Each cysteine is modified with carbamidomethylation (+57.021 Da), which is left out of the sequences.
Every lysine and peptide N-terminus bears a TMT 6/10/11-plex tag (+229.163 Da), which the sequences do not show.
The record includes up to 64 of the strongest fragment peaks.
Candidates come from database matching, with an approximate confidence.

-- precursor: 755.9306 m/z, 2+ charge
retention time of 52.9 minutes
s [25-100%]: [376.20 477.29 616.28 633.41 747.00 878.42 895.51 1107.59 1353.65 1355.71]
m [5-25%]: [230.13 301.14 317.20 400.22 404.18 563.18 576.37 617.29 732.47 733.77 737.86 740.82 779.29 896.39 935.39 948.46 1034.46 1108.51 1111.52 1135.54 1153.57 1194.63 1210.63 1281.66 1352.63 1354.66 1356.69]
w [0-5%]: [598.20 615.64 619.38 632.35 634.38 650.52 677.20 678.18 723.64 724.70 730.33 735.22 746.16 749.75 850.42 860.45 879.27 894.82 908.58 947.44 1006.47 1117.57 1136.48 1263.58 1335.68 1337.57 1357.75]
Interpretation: SSPDYVGVTK
Assignment confidence: 99%
PTMs: only the fixed ones
Calculated mass: 1509.8445 Da
Explained intensity: 67%
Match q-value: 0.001
Protein match: Laminin subunit alpha-2 (LAMA2, P24043)
Protein positions: 2510-2519
Stretches of unproven order: P3-D4
Peak annotations: 616.28 = b4, 895.51 = y6, 633.41 = y4, 1107.59 = y8, 747.00 = precursor-H2O^2, 477.29 = y2, 376.20 = y1 or a2, 878.42 = b6, 404.18 = b2, 1034.46 = b8, 779.29 = b5, 732.47 = y5, 1194.63 = y9, 1135.54 = b9, 317.20 = b1, 1108.51 = y8 isotope, 896.39 = y6 isotope, 935.39 = b7, 617.29 = b4 isotope, 576.37 = y3, 598.20 = b4-H2O, 1006.47 = a8, 1136.48 = b9 isotope, 1117.57 = b9-H2O, 850.42 = a6, 860.45 = b6-H2O, 879.27 = b6 isotope, 634.38 = y4 isotope

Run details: Material from Homo sapiens was analysed. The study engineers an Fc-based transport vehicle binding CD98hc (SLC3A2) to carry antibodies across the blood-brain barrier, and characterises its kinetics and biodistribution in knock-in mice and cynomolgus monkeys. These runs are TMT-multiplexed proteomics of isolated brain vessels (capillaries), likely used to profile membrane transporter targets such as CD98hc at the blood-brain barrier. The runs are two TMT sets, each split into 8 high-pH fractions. Brain capillaries lysed in DDM buffer, sonicated, reduced/alkylated, TCA-precipitated, LysC/trypsin digested, TMT 10-plex labelled, pooled, high-pH reversed-phase fractionated into 8 fractions; LC-MS2/MS3 on Orbitrap Fusion. Enzyme: trypsin. Fragment spectra were generated by CID and measured on Orbitrap Fusion. Fragment m/z values are accurate only to about 0.5.